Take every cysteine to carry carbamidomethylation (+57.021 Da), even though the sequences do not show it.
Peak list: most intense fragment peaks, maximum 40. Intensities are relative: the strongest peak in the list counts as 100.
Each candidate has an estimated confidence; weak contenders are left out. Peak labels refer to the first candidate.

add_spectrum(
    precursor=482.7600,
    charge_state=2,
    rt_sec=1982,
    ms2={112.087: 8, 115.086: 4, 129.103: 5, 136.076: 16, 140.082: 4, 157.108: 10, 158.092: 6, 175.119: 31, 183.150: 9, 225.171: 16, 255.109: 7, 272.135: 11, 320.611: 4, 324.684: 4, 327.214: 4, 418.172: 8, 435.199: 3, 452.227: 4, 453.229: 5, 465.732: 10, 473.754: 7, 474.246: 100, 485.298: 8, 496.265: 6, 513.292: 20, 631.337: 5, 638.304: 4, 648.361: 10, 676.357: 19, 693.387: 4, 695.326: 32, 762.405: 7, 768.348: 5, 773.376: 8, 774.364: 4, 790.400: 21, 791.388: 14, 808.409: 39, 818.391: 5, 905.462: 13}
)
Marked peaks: y_1 +R at 175.119 | y_3 +YN at 452.227 | y_4 +W at 638.304 | y_5 +G at 695.326 | y_6 +I at 808.409 | b_3 +RIG at 327.214 | b_4 +W at 513.292 | b_5 +Y at 676.357 | b_6 +N at 790.400 | y_1-H2O at 157.108 | y_1-NH3 at 158.092 | y_2-NH3 at 272.135 | y_3-NH3 at 435.199 | y_6-NH3 at 791.388 | b_4-NH3 at 496.265 | b_6-NH3 at 773.376 | a_4 at 485.298 | a_5 at 648.361 | a_6 at 762.405 | parent-H2O^2 at 473.754 | parent-NH3^2 at 474.246 | imm(R-NH3) at 112.087 | imm(Y) at 136.076
Candidate peptides:
1) RIGWYNR: 99%
Formula: C44H65N15O10
Precursor mass error: +1.6 ppm
Share of listed intensity explained: 78%
Protein: Glucoside xylosyltransferase 1 (GXYLT1, Q4G148)
Location: 252-258
Order not shown by the fragments: none

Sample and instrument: Sample from Homo sapiens. Peptide fragmentation: HCD.